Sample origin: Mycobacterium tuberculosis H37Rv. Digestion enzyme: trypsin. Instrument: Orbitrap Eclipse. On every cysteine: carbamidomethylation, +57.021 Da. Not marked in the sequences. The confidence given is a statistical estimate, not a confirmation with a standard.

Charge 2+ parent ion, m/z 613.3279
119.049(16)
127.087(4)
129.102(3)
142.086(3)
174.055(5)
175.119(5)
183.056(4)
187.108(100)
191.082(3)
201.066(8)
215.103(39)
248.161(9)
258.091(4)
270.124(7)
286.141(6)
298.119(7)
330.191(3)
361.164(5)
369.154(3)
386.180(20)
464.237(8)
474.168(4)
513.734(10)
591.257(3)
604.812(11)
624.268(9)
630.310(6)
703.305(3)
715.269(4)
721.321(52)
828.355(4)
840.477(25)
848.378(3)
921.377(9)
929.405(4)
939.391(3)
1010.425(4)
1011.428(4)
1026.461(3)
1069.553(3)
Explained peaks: 175.12 -> y1, 840.48 -> y7, 1069.55 -> y9, 386.18 -> b3, 369.15 -> b3-NH3, 604.81 -> prec-NH3++
Sequence: RNDPMVQIPR
Confidence in the match: high
Mods: none
Formula: C51H88N18O15S
Mass error: +1.2 ppm
Bonds covered: 3 of 9
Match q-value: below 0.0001
Taxon: Mycobacterium tuberculosis
Order not fixed by the main ion series: N2-D3, P4-P9
Likely also present: LSPTIDM(+15.99)YDR [z=2] - 715.27 -> y5, 828.36 -> y6, 929.41 -> y7, 1026.46 -> y8